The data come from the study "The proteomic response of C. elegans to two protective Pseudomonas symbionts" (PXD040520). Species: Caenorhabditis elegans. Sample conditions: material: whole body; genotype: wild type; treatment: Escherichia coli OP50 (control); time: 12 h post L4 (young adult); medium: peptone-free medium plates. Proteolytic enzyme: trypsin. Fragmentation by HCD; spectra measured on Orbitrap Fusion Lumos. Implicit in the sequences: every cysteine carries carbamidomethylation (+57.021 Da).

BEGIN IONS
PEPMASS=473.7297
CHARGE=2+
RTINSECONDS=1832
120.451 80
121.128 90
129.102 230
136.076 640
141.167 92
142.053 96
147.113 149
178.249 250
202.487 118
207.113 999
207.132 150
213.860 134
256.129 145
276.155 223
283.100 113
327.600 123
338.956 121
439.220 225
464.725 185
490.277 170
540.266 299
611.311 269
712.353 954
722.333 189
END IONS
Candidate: AYTATYEK, 99%
Modifications: none; Precursor mass error: +0.5 ppm; Bonds covered: 6 of 7; Organism: Caenorhabditis elegans; Order not fixed by the main ion series: A1-Y2
Identified fragments: y1 147.113; y2 276.155; y3 439.220; y4 540.266; y5 611.311; y6 712.353; y1-18 129.102; a2 207.113; parent-18(2+) 464.725; imm(Y) 136.076